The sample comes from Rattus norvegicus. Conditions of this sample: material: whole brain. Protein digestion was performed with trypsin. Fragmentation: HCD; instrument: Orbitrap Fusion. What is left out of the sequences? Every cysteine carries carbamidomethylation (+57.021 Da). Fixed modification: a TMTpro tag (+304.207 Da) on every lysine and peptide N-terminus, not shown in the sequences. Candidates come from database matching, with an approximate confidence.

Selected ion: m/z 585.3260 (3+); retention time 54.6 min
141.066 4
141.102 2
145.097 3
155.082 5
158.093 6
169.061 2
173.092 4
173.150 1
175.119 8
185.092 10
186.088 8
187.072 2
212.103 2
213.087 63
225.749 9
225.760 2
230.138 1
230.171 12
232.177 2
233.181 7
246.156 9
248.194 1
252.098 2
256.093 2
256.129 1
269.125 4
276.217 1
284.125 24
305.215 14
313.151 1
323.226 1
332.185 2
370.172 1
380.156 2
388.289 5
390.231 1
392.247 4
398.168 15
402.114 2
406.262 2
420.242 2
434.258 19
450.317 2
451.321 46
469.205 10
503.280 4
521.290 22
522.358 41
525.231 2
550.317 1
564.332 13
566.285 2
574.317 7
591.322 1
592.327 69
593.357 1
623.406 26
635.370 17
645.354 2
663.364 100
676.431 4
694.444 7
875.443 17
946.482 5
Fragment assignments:
- 451.32: y1
- 522.36: y2
- 623.41: y3
- 694.44: y4
- 434.26: b1
- 521.29: b2
- 592.33: b3
- 663.36: b4
- 875.44: b6
- 946.48: b7
- 676.43: y4-18
- 503.28: b2-18
- 574.32: b3-18
- 645.35: b4-18
- 406.26: a1
- 564.33: a3
- 635.37: a4
- 145.10: internal AT-28
- 155.08: internal AT-18
- 158.09: internal AN-28
- 173.09: internal AT
- 185.09: internal PD-28
- 186.09: internal AN
- 187.07: internal DA
- 213.09: internal PD
- 284.13: internal APD
- 398.17: internal PDAN
- 469.21: internal PDANA
- 305.22: intact tag
Possible identities:
1. ESAAPDANATAK | high, 99%
Elemental formula: C62[13C]14H126N16[15N]4O26; Error: +3.3 ppm; Matched intensity: 85%; Bonds covered: 10 of 11; Protein: GPRIN family member 3 (Gprin3, A0ABK0LZG4); Species: Rattus norvegicus; Neutral mass: 1752.956 Da; Order not shown by the fragments: P5-D6